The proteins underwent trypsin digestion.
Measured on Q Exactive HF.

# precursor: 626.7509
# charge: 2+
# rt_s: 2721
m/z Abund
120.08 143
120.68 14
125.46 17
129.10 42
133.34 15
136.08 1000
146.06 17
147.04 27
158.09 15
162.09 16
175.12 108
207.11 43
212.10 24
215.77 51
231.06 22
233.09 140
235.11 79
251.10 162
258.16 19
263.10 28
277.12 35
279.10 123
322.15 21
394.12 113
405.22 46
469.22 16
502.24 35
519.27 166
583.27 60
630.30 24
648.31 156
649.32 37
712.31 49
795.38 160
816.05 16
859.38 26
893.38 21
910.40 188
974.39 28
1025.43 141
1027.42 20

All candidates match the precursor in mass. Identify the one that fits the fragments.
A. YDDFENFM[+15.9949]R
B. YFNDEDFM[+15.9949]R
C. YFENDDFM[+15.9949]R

YDDFENFM[+15.9949]R, choice A. Looking at matched b and y ions, we get 8 for A, 3 for B and 3 for C.

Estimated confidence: very strong
Fragment ions: y_1 = 175.12, y_2 = 322.15, y_3 = 469.22, y_4 = 583.27, y_5 = 712.31, y_6 = 859.38, b_2 = 279.10, b_3 = 394.12, y_1-NH3 = 158.09, y_2-CH4SO = 258.16, y_3-CH4SO = 405.22, y_4-CH4SO = 519.27, y_5-CH4SO = 648.31, y_6-CH4SO = 795.38, y_7-CH4SO = 910.40, y_8-CH4SO = 1025.43, a_2 = 251.10, int(DD) = 231.06, int(DF-CO) = 235.11, int(DF) = 263.10, int(FE) = 277.12, Imm-F = 120.08, Imm-Y = 136.08